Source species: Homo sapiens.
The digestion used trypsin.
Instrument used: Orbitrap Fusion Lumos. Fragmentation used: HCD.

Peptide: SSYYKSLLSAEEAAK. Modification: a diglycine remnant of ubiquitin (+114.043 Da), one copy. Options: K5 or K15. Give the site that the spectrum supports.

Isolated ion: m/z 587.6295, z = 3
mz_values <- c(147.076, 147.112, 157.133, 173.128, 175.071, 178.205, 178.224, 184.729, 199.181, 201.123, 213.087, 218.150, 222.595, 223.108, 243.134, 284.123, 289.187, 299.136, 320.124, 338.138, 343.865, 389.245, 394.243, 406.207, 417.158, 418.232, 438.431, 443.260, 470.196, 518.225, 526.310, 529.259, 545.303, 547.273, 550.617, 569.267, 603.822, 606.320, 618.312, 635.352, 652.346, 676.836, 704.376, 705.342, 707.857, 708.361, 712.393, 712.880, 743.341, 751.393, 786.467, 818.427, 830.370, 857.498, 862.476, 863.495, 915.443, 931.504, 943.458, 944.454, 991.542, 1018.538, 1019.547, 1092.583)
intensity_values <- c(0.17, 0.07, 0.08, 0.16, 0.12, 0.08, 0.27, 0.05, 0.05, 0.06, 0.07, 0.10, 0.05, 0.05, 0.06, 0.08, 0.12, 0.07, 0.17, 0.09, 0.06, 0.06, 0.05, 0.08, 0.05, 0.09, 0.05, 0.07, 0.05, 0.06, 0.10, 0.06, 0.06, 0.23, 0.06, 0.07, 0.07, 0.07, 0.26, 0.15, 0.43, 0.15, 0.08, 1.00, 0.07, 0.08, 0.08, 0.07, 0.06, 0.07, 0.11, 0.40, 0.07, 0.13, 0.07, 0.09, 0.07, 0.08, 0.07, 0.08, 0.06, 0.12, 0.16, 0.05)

Looking at y6 at 618.312, y7 at 705.342 and y8 at 818.427, the match is with K5, not with K15. K5 is the site: SSYYK(gg)SLLSAEEAAK.

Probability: 0.99
Ions assigned: 705.342 = y7; 818.427 = y8; 618.312 = y6; 547.273 = y5; 147.076 = a2; 320.124 = b3-H2O; 175.071 = b2; 289.187 = y3; 1018.538 = y10; 218.150 = y2; 338.138 = b3; 418.232 = y4; 931.504 = y9; 406.207 = int. YK(gg); 443.260 = int. K(gg)SL; 943.458 = b7; 147.112 = y1; 830.370 = b6; 529.259 = y5-H2O; 743.341 = b5; 201.123 = y2-NH3